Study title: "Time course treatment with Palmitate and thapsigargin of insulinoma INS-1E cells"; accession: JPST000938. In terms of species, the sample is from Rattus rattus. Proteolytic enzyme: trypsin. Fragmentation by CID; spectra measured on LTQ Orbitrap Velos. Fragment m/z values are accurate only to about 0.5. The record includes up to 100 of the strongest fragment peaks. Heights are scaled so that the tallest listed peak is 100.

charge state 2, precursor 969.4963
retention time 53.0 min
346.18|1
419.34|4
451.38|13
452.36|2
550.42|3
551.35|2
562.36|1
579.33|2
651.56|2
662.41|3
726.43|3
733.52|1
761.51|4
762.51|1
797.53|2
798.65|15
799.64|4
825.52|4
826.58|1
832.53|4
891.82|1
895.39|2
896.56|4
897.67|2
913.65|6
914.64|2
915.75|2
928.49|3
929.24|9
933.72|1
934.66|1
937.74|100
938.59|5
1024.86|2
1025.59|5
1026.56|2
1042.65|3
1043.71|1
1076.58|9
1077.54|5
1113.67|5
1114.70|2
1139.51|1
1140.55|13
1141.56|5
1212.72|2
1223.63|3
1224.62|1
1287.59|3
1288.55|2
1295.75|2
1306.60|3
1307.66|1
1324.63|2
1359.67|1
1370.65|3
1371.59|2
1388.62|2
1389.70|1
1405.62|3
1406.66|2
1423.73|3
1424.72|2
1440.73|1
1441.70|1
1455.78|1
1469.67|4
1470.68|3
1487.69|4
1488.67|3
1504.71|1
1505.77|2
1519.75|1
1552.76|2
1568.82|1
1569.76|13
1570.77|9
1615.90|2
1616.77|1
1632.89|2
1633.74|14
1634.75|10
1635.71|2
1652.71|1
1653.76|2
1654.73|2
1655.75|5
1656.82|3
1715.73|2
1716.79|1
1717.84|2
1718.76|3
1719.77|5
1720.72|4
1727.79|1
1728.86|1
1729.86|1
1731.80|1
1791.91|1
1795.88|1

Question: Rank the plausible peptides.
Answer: [+304.2054]-NC[+57.0215]M[+15.9949]VAEDFTVK[+304.2054]
Confidence: 0.99

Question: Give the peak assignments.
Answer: 419.34 is b1, 451.38 is y1, 452.36 is y1 iso1, 550.42 is y2, 579.33 is b2, 651.56 is y3, 726.43 is b3, 797.53 is a4, 798.65 is y4, 799.64 is y4 iso1, 825.52 is b4, 826.58 is b4 iso1, 913.65 is y5, 914.64 is y5 iso1, 1042.65 is y6, 1043.71 is y6 iso1, 1113.67 is y7, 1114.70 is y7 iso1, 1140.55 is b7, 1141.56 is b7 iso1, 1212.72 is y8, 1287.59 is b8, 1288.55 is b8 iso1, 1370.65 is b9-H2O, 1469.67 is b10-H2O, 1487.69 is b10, 1488.67 is b10 iso1

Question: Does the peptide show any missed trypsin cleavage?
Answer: No, none.

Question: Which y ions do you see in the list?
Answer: y1, y2, y3, y4, y5, y6, y7 and y8.

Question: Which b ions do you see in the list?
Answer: b1, b2, b3, b4, b7, b8 and b10.

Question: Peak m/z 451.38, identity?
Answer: That's y1 at m/z 451.38, in other words the last residue (K), charge 1+.